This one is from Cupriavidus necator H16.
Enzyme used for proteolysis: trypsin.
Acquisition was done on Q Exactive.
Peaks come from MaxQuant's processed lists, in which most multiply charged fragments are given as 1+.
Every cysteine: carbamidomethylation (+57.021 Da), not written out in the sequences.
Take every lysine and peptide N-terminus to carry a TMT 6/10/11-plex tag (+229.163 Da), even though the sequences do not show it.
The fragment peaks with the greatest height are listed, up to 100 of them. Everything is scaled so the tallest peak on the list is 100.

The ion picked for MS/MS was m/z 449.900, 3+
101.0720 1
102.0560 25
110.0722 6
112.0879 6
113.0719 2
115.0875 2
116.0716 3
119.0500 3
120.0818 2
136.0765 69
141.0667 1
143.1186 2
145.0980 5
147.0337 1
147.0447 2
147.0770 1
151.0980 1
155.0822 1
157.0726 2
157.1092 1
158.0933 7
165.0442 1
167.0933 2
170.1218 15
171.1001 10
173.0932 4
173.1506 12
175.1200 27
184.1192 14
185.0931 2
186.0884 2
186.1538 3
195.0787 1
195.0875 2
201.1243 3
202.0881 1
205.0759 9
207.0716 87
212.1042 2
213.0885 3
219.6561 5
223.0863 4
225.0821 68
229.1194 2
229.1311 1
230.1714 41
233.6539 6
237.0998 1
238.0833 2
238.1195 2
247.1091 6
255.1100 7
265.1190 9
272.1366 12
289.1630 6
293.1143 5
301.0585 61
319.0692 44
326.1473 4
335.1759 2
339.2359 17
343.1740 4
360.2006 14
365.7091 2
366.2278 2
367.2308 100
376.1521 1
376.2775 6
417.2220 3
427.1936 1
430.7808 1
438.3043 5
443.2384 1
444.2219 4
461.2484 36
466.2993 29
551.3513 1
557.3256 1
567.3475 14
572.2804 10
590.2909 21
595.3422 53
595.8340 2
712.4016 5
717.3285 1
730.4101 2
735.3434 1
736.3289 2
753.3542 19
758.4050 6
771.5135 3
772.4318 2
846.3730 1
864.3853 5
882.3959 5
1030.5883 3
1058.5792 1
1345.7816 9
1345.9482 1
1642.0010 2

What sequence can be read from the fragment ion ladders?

A neutral mass of 1346.678 Da follows from the precursor at m/z 449.900 with charge 3+.

With water plus a proton (19.018) as the starting point, the y ladder from the C-terminus reads:
y1 175.1200: +156.1022 = R
y2 289.1630: +114.0430 = N
y3 360.2006: +71.0376 = A
y4 461.2484: +101.0478 = T
y5 590.2909: +129.0425 = E
y6 753.3542: +163.0633 = Y
y7 882.3959: +129.0417 = E
Beyond the last y ion, up to the whole peptide (MH+): 465.29 = maybe H + V, after taking off the terminal +229.16; order not shown

b series, N-terminal end first, starting from the mass of a proton (1.007):
b1 367.2308: +366.2235 = H with the terminal +229.16
b2 466.2993: +99.0685 = V
b3 595.3422: +129.0429 = E
b4 758.4050: +163.0628 = Y

The assignment is HVEYETANR, and calculation gives its mass as 1346.678 Da.

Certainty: 99%
Assignments: 102.0560 = imm E; 110.0722 = imm H; 112.0879 = imm R-NH3; 136.0765 = imm Y; 145.0980 = int(TA-CO); 155.0822 = int(TA-H2O); 157.1092 = y1-H2O+; 158.0933 = y1-NH3+; 173.0932 = int(TA); 175.1200 = y1+; 184.1192 = b1++; 186.0884 = int(AN); 201.1243 = int(VE-CO); 229.1194 = int(VE); 230.1714 = tag ion; 233.6539 = b2++; 265.1190 = int(EY-CO); 272.1366 = y2-NH3+; 289.1630 = y2+; 293.1143 = int(EY); 339.2359 = a1+; 343.1740 = y3-NH3+; 360.2006 = y3+; 367.2308 = b1+; 438.3043 = a2+; 443.2384 = y4-H2O+; 461.2484 = y4+; 466.2993 = b2+; 567.3475 = a3+; 572.2804 = y5-H2O+; 590.2909 = y5+; 595.3422 = b3+; 730.4101 = a4+; 735.3434 = y6-H2O+; 736.3289 = y6-NH3+; 753.3542 = y6+; 758.4050 = b4+; 864.3853 = y7-H2O+; 882.3959 = y7+